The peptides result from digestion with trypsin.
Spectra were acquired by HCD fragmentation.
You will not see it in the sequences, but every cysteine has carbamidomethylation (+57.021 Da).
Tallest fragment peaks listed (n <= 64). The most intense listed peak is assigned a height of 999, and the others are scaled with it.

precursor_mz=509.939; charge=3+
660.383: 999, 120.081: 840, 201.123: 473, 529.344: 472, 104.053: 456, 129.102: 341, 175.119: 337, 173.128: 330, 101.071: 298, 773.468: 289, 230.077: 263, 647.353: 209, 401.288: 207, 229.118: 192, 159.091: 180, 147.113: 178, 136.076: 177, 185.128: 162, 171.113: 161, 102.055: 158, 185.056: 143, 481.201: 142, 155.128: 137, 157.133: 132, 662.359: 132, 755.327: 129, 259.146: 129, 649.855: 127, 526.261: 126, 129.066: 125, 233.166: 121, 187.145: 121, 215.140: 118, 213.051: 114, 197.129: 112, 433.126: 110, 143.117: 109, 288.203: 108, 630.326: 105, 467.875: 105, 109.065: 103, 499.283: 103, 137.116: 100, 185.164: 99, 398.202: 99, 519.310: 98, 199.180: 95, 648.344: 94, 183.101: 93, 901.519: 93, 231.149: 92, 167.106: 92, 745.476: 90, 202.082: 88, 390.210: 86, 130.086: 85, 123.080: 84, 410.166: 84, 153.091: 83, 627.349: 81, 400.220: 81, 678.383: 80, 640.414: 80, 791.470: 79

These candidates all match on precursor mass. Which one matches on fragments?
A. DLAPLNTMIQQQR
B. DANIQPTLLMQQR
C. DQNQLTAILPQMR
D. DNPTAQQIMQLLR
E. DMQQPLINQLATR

Option D, DNPTAQQIMQLLR. b and y ions that find a matching peak: 2 for A, 1 for B, 1 for C, 10 for D and 1 for E.

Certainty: 0.99
Fragment ions:
mz,ion
101.071,imm(Q)
104.053,imm(M)
175.119,y1
202.082,a2
213.051,b2-NH3
230.077,b2
288.203,y2
398.202,int. PTAQ
401.288,y3
410.166,b4-H2O
481.201,b5-H2O
526.261,int. PTAQQ
529.344,y4
649.855,y11^2
660.383,y5
755.327,b7
773.468,y6
901.519,y7